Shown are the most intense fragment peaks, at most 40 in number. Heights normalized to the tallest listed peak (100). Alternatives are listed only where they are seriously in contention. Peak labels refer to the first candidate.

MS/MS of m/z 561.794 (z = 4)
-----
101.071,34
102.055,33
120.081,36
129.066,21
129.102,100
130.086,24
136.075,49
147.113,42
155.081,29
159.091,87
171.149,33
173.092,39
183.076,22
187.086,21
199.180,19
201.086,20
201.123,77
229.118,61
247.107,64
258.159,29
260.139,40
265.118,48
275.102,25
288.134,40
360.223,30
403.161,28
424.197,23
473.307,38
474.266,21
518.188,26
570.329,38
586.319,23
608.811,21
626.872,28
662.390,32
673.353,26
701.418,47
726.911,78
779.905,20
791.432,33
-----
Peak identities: 147.113 [y1 +K] | 673.353 [y6] | 608.811 [y12 2+] | 779.905 [y15 2+ +DVK] | 586.319 [y17 3+ +VV] | 201.086 [b2 +EA] | 129.102 [y1-H2O] | 130.086 [y1-NH3] | 183.076 [b2-H2O] | 102.055 [a1] | 173.092 [a2] | 159.091 [immonium W]
Candidate peptides:
- EATWVVDVKN(+0.98)GKGSVLPNSDK - 90%
Chemical formula: C98H158N26O34
Theoretical neutral mass: 2243.1434 Da
Matched intensity: 30%
Cleavages seen: 6 of 20
Protein: Sterol carrier protein 2 (SCP2, P22307)
Location: 471-491

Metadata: Organism: Homo sapiens. Conditions of this sample: method: strong cation exchange fractionation; extract: strong cation exchange peptide fraction; fraction: SCX fraction 4. Cleaved with trypsin. Dissociation method: HCD.